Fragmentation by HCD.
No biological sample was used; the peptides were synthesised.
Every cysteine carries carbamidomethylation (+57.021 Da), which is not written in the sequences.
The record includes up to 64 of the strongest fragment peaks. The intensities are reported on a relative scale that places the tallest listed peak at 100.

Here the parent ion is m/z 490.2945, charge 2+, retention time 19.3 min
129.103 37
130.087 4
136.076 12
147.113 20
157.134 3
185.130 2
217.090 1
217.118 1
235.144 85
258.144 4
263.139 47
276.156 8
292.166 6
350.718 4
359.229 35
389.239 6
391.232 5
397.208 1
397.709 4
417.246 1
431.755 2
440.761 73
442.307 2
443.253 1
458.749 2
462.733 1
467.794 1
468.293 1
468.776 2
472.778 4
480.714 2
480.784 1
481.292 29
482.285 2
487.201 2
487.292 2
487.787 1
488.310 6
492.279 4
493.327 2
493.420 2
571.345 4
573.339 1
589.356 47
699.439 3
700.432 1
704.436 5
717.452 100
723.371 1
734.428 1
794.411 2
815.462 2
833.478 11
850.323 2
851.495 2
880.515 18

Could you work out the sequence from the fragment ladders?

From precursor m/z 490.2945 and charge 2+, the neutral mass comes to 978.574 Da.

The y-ion series, read from the C-terminus, with a start of 19.018 (water plus a proton):
y1 147.113: +128.095 = K
y2 276.156: +129.043 = E
y3 389.239: +113.083 = L/I
y4 488.310: +99.071 = V
y5 589.356: +101.046 = T
y6 717.452: +128.096 = K
y7 880.515: +163.063 = Y
Remainder from the last y ion to MH+: 99.07 = V

Series: b; read from: N-terminus; start: a proton (1.007):
b2 263.139: +262.132 = tentatively V + Y, order unknown
b3 391.232: +128.093 = K
b4 492.279: +101.047 = T
b6 704.436: +212.157 = tentatively L/I + V, order unknown
b7 833.478: +129.042 = E
What remains between the final b ion and the whole peptide (MH+, less water)? 128.09 = K

The match is the peptide VYKTVLEK. Its calculated mass is 978.575 Da. The ladders do not distinguish L from I.

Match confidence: secure, 99%
Ions assigned:
147.113: y1+
276.156: y2+
389.239: y3+
488.310: y4+
589.356: y5+
717.452: y6+
359.229: y6++
880.515: y7+
440.761: y7++
263.139: b2+
391.232: b3+
492.279: b4+
704.436: b6+
833.478: b7+
417.246: b7++
129.103: y1-H2O+
130.087: y1-NH3+
258.144: y2-H2O+
571.345: y5-H2O+
699.439: y6-H2O+
700.432: y6-NH3+
350.718: y6-NH3++
431.755: y7-H2O++
573.339: b5-H2O+
815.462: b7-H2O+
235.144: a2+
481.292: prec-H2O++
292.166: internal YK
443.253: internal TVLE
136.076: Imm-Y